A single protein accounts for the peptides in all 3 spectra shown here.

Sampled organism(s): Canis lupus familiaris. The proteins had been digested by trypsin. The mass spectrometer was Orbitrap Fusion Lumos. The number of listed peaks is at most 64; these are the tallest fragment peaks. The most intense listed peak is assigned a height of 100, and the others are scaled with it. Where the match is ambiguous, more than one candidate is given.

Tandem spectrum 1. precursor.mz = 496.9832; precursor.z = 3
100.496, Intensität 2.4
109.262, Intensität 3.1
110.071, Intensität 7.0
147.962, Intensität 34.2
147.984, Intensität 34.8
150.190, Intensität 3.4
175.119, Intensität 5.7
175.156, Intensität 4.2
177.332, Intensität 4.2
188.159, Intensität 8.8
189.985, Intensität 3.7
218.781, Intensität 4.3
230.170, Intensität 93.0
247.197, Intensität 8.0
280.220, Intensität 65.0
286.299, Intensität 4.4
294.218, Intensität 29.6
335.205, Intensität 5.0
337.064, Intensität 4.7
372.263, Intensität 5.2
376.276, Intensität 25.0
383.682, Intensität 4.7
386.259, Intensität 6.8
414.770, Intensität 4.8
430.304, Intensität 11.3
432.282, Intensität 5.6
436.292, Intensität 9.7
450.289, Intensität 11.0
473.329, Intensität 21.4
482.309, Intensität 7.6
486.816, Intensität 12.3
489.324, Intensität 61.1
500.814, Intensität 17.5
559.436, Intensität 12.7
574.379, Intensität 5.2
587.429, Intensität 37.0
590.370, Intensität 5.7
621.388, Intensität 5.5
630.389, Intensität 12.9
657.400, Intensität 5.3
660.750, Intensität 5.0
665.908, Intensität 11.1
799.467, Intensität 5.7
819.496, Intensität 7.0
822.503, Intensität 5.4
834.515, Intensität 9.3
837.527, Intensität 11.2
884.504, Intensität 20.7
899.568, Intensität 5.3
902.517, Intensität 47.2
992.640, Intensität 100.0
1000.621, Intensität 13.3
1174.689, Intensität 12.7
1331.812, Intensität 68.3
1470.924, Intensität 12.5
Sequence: [TMT6plex]-K[TMT6plex]PSGATP[Oxidation]K[TMT6plex]
P(correct): 90%
Annotation:
100.496, Intensität 2.4 [?]
109.262, Intensität 3.1 [?]
110.071, Intensität 7.0 [?]
147.962, Intensität 34.2 [?]
147.984, Intensität 34.8 [?]
150.190, Intensität 3.4 [?]
175.119, Intensität 5.7 [?]
175.156, Intensität 4.2 [?]
177.332, Intensität 4.2 [?]
188.159, Intensität 8.8 [?]
189.985, Intensität 3.7 [?]
218.781, Intensität 4.3 [?]
230.170, Intensität 93.0 [whole tag]
247.197, Intensität 8.0 [?]
280.220, Intensität 65.0 [?]
286.299, Intensität 4.4 [?]
294.218, Intensität 29.6 [b1++]
335.205, Intensität 5.0 [?]
337.064, Intensität 4.7 [?]
372.263, Intensität 5.2 [?]
376.276, Intensität 25.0 [y1]
383.682, Intensität 4.7 [?]
386.259, Intensität 6.8 [b3++]
414.770, Intensität 4.8 [b4++]
430.304, Intensität 11.3 [?]
432.282, Intensität 5.6 [?]
436.292, Intensität 9.7 [?]
450.289, Intensität 11.0 [b5++]
473.329, Intensität 21.4 [?]
482.309, Intensität 7.6 [?]
486.816, Intensität 12.3 [?]
489.324, Intensität 61.1 [y2]
500.814, Intensität 17.5 [b6++]
559.436, Intensität 12.7 [a1]
574.379, Intensität 5.2 [?]
587.429, Intensität 37.0 [b1]
590.370, Intensität 5.7 [y3]
621.388, Intensität 5.5 [?]
630.389, Intensität 12.9 [?]
657.400, Intensität 5.3 [?]
660.750, Intensität 5.0 [?]
665.908, Intensität 11.1 [?]
799.467, Intensität 5.7 [?]
819.496, Intensität 7.0 [?]
822.503, Intensität 5.4 [?]
834.515, Intensität 9.3 [?]
837.527, Intensität 11.2 [?]
884.504, Intensität 20.7 [y7-H2O]
899.568, Intensität 5.3 [b5]
902.517, Intensität 47.2 [y7]
992.640, Intensität 100.0 [?]
1000.621, Intensität 13.3 [b6]
1174.689, Intensität 12.7 [?]
1331.812, Intensität 68.3 [?]
1470.924, Intensität 12.5 [?]

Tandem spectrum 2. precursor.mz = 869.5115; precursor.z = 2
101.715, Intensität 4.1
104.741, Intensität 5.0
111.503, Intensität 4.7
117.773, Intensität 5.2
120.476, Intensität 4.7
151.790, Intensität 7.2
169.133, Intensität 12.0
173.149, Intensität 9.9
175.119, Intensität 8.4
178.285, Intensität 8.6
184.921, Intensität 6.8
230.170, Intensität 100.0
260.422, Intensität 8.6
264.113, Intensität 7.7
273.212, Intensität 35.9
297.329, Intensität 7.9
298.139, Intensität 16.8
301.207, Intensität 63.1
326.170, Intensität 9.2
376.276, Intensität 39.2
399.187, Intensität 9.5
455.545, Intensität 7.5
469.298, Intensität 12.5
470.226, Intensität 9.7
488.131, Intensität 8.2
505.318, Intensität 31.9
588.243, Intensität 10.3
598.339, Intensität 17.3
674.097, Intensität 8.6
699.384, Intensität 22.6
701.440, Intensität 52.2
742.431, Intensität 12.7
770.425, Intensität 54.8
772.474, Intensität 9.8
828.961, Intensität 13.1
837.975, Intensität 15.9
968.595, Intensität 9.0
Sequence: [TMT6plex]-APAETAVPAPVEK[TMT6plex]
P(correct): 99%
Annotation:
101.715, Intensität 4.1 [?]
104.741, Intensität 5.0 [?]
111.503, Intensität 4.7 [?]
117.773, Intensität 5.2 [?]
120.476, Intensität 4.7 [?]
151.790, Intensität 7.2 [?]
169.133, Intensität 12.0 [?]
173.149, Intensität 9.9 [?]
175.119, Intensität 8.4 [?]
178.285, Intensität 8.6 [?]
184.921, Intensität 6.8 [?]
230.170, Intensität 100.0 [whole tag]
260.422, Intensität 8.6 [?]
264.113, Intensität 7.7 [?]
273.212, Intensität 35.9 [a1]
297.329, Intensität 7.9 [?]
298.139, Intensität 16.8 [internal-PAE]
301.207, Intensität 63.1 [b1]
326.170, Intensität 9.2 [internal-PVE]
376.276, Intensität 39.2 [y1]
399.187, Intensität 9.5 [internal-PAET]
455.545, Intensität 7.5 [?]
469.298, Intensität 12.5 [b3]
470.226, Intensität 9.7 [internal-PAETA]
488.131, Intensität 8.2 [?]
505.318, Intensität 31.9 [y2]
588.243, Intensität 10.3 [?]
598.339, Intensität 17.3 [b4]
674.097, Intensität 8.6 [?]
699.384, Intensität 22.6 [b5]
701.440, Intensität 52.2 [y4]
742.431, Intensität 12.7 [a6]
770.425, Intensität 54.8 [b6]
772.474, Intensität 9.8 [y5]
828.961, Intensität 13.1 [?]
837.975, Intensität 15.9 [?]
968.595, Intensität 9.0 [y7]

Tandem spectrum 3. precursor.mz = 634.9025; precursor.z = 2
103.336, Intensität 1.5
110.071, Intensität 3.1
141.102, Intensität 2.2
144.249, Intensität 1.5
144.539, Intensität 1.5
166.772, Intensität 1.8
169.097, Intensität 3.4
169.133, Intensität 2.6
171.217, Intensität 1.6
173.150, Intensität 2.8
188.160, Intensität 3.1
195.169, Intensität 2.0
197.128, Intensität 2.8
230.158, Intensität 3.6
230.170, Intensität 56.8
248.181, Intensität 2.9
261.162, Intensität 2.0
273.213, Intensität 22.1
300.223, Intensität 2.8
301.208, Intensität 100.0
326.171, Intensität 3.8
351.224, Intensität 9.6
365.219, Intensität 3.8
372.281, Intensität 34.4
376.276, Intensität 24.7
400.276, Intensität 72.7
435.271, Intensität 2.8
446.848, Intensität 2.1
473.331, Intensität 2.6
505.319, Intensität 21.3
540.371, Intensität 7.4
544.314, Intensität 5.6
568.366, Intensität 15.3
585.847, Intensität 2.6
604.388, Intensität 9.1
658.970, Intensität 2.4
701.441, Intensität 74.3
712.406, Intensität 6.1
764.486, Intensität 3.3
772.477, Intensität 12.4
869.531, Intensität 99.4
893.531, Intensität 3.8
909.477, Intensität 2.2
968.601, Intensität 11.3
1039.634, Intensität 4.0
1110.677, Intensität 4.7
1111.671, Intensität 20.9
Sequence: [TMT6plex]-AVPAPVEK[TMT6plex]
P(correct): 99%
Annotation:
103.336, Intensität 1.5 [?]
110.071, Intensität 3.1 [?]
141.102, Intensität 2.2 [internal-PA-CO]
144.249, Intensität 1.5 [?]
144.539, Intensität 1.5 [?]
166.772, Intensität 1.8 [?]
169.097, Intensität 3.4 [internal-PA]
169.133, Intensität 2.6 [internal-VP-CO]
171.217, Intensität 1.6 [?]
173.150, Intensität 2.8 [?]
188.160, Intensität 3.1 [?]
195.169, Intensität 2.0 [?]
197.128, Intensität 2.8 [internal-VP]
230.158, Intensität 3.6 [?]
230.170, Intensität 56.8 [whole tag]
248.181, Intensität 2.9 [?]
261.162, Intensität 2.0 [?]
273.213, Intensität 22.1 [a1]
300.223, Intensität 2.8 [?]
301.208, Intensität 100.0 [b1]
326.171, Intensität 3.8 [internal-PVE]
351.224, Intensität 9.6 [y4++]
365.219, Intensität 3.8 [internal-VPAP]
372.281, Intensität 34.4 [a2]
376.276, Intensität 24.7 [y1]
400.276, Intensität 72.7 [b2]
435.271, Intensität 2.8 [y6++]
446.848, Intensität 2.1 [?]
473.331, Intensität 2.6 [?]
505.319, Intensität 21.3 [y2]
540.371, Intensität 7.4 [a4]
544.314, Intensität 5.6 [?]
568.366, Intensität 15.3 [b4]
585.847, Intensität 2.6 [?]
604.388, Intensität 9.1 [y3]
658.970, Intensität 2.4 [?]
701.441, Intensität 74.3 [y4]
712.406, Intensität 6.1 [?]
764.486, Intensität 3.3 [b6]
772.477, Intensität 12.4 [y5]
869.531, Intensität 99.4 [y6]
893.531, Intensität 3.8 [b7]
909.477, Intensität 2.2 [?]
968.601, Intensität 11.3 [y7]
1039.634, Intensität 4.0 [?]
1110.677, Intensität 4.7 [?]
1111.671, Intensität 20.9 [?]

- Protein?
  H1.5 linker histone, cluster member (H1-5, A0A8C0P557).

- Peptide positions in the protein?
  APAETAVPAPVEK (5-17), AVPAPVEK (10-17), KPSGATPK (133-140).

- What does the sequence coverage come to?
  Together they cover 21 out of 226 residues (9%).